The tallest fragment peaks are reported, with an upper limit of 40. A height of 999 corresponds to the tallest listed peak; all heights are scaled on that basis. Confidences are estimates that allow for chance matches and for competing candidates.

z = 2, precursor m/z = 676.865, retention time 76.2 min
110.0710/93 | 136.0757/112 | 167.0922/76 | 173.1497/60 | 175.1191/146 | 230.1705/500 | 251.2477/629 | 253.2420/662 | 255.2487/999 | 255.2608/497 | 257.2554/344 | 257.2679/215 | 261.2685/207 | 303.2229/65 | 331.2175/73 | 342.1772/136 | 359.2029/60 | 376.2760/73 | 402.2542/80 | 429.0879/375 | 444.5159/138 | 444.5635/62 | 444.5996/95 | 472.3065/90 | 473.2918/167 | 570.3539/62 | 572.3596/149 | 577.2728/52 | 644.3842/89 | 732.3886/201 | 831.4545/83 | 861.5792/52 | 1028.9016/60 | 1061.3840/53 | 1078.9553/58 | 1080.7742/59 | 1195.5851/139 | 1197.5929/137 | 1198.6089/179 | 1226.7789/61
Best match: [TMT6plex]-TAAVC[Carbamidomethyl]VYPSR
P(correct): 99%
Modifications: a TMT 6/10/11-plex tag on the N-terminus and carbamidomethylation on C5; Molecular formula: C56[13C]4H98N15[15N]O17S; Backbone bonds with an ion: 8 of 9; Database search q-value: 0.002; Source protein: deoxyribose-phosphate aldolase (A0A3Q2EGI3); Position in protein: 96-105; Peptide ends: one end was not made by the enzyme
Assigned peaks:
110.0710/93 n/a | 136.0757/112 Y immonium | 167.0922/76 n/a | 173.1497/60 n/a | 175.1191/146 y1 | 230.1705/500 tag ion | 251.2477/629 n/a | 253.2420/662 n/a | 255.2487/999 n/a | 255.2608/497 n/a | 257.2554/344 n/a | 257.2679/215 n/a | 261.2685/207 n/a | 303.2229/65 a1 | 331.2175/73 b1 | 342.1772/136 y3-NH3 | 359.2029/60 y3 | 376.2760/73 n/a | 402.2542/80 b2 | 429.0879/375 n/a | 444.5159/138 n/a | 444.5635/62 n/a | 444.5996/95 n/a | 472.3065/90 n/a | 473.2918/167 b3 | 570.3539/62 n/a | 572.3596/149 b4 | 577.2728/52 n/a | 644.3842/89 n/a | 732.3886/201 b5 | 831.4545/83 b6 | 861.5792/52 n/a | 1028.9016/60 n/a | 1061.3840/53 n/a | 1078.9553/58 n/a | 1080.7742/59 n/a | 1195.5851/139 n/a | 1197.5929/137 n/a | 1198.6089/179 n/a | 1226.7789/61 n/a

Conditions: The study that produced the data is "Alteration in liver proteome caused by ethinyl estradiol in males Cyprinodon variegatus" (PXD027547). Taxon: Cyprinodon variegatus. Conditions of this sample: run type: fraction series; material: liver; sex: male; TMT mix: 5 ethinyl estradiol 100 ng/L pools and 5 solvent control (DMSO) pools; time: 7 days exposure. Digest: trypsin. Tandem mass spectra were obtained on LTQ Orbitrap Elite.